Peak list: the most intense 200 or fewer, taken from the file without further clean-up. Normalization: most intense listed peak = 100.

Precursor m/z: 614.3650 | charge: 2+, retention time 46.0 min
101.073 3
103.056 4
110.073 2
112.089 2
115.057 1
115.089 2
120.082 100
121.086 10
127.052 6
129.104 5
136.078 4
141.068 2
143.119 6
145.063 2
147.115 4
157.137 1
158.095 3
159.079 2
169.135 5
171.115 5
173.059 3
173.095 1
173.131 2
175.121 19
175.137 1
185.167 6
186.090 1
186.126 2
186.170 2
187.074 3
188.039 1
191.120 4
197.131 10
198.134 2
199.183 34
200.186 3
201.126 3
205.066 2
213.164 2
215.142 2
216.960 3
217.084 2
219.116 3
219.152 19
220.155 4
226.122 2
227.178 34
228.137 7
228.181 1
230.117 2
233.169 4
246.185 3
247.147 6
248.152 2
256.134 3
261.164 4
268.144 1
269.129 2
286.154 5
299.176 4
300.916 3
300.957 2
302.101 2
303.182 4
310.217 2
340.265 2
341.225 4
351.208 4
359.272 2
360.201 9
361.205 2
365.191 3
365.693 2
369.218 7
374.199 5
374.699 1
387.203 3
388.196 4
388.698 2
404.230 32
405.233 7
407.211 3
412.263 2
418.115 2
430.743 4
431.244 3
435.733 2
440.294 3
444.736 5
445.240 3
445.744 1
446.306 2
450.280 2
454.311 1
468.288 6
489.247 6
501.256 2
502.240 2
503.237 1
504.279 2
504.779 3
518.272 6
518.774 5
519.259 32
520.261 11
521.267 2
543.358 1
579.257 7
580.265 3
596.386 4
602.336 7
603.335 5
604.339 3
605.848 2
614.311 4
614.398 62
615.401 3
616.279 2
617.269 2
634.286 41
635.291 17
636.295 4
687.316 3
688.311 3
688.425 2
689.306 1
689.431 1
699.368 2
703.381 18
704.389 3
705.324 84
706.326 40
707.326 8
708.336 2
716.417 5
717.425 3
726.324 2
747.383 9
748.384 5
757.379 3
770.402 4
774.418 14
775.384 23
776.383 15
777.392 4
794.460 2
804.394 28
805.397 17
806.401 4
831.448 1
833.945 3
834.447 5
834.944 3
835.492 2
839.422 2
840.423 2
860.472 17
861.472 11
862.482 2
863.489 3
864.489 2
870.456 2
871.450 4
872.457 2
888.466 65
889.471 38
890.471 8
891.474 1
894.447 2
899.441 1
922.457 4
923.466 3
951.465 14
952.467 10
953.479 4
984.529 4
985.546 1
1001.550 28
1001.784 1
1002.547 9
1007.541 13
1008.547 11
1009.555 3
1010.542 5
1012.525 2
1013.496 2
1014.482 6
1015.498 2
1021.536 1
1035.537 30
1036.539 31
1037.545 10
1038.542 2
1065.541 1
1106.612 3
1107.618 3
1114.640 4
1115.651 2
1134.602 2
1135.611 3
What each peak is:
  101.073 immonium Q
  112.089 immonium R-NH3
  158.095 y1-NH3
  175.121 y1
  199.183 a2
  200.186 a2 iso1
  227.178 b2
  228.181 b2 iso1
  286.154 y2-NH3
  299.176 internal-LNA
  303.182 y2
  340.265 b3
  341.225 internal-LLN
  360.201 y3
  361.205 y3 iso1
  412.263 internal-LLNA
  435.733 y8-H2O 2+
  444.736 y8 2+
  445.240 y8 2+ iso1
  445.744 y8 2+ iso2
  454.311 b4
  489.247 y4
  602.336 y5
  603.335 y5 iso1
  604.339 y5 iso2
  605.848 precursor-NH3 2+
  703.381 y6
  704.389 y6 iso1
  774.418 y7
  870.456 y8-H2O
  888.466 y8
  889.471 y8 iso1
  890.471 y8 iso2
  891.474 y8 iso3
  984.529 y9-NH3
  1001.550 y9
  1002.547 y9 iso1
  1114.640 y10
  1115.651 y10 iso1
Proposed peptide: ILLNATLEGQR (99%)
Formula: C53H94N16O17 | Calculated monoisotopic mass: 1226.6983 Da | Cleavages seen: 10 of 10 | Order not shown by the fragments: none

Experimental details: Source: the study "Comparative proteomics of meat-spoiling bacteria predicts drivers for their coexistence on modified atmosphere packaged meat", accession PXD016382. Sample details: material: bacterial cells; medium: meat simulation medium; time: exponential growth phase. Digestion of the proteins employed trypsin. Precursors were fragmented using HCD; instrument: Q Exactive HF-X.